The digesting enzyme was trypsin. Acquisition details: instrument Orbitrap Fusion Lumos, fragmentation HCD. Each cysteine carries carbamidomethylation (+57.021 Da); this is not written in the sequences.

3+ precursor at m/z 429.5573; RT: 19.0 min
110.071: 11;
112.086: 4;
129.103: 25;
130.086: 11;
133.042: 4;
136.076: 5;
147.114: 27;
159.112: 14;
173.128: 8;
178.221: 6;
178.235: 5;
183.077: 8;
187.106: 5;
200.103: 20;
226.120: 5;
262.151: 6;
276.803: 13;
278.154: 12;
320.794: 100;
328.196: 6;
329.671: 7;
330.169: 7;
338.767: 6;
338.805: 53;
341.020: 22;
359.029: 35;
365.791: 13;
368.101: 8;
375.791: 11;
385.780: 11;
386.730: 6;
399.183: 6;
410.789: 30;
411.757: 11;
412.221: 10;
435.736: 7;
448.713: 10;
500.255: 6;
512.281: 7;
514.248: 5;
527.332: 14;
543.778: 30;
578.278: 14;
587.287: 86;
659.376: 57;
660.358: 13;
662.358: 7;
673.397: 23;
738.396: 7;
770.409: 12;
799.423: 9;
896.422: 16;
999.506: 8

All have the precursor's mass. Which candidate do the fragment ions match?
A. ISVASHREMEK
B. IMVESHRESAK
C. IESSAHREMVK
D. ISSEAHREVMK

D (ISSEAHREVMK). b and y ion matches: 3 for A, 2 for B, 6 for C and 9 for D.

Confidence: high, 99%
Fragment assignments:
y10++	587.287
y9++	543.778
y1	147.114
y1-H2O	129.103
y10-H2O++	578.278
y2	278.154
y1-NH3	130.086
imm. H	110.071
y6	799.423
y8	999.506
a2	173.128
y7++	435.736
y5	662.358
y8++	500.255
b4-H2O	399.183
imm. R-NH3	112.086